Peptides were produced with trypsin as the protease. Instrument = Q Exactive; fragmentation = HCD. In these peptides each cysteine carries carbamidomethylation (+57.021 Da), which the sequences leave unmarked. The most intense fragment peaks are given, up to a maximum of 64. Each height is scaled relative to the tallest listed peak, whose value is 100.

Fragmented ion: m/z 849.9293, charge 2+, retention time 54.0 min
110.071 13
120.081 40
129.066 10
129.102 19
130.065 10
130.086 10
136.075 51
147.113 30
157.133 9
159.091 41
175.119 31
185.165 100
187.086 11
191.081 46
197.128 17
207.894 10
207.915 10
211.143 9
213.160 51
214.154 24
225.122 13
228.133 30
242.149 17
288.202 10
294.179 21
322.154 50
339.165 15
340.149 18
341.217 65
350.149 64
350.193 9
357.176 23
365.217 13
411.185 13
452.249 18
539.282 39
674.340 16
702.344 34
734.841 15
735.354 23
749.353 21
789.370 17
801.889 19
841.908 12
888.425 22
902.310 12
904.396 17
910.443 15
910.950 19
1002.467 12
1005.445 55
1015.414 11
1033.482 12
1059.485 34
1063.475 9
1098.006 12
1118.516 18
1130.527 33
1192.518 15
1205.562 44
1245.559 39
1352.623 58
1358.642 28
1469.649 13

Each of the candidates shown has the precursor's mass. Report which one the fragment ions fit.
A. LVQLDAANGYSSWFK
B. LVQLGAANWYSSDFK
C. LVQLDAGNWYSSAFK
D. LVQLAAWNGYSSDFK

C (LVQLDAGNWYSSAFK). Matching b and y ions: 8 for A, 6 for B, 14 for C and 6 for D.

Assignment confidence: firm
Peak assignments:
147.113 → y1
294.179 → y2
365.217 → y3
452.249 → y4
539.282 → y5
702.344 → y6
888.425 → y7
1002.467 → y8
1059.485 → y9
1130.527 → y10
1245.559 → y11
1358.642 → y12
213.160 → b2
341.217 → b3
129.102 → y1-H2O
130.086 → y1-NH3
1469.649 → y13-NH3
734.841 → y13-H2O²⁺
185.165 → a2
129.066 → int AG
214.154 → int QL-CO
228.133 → int VQ
242.149 → int QL
322.154 → int WY-CO
350.149 → int WY
357.176 → int QLD
120.081 → imm F
136.075 → imm Y
159.091 → imm W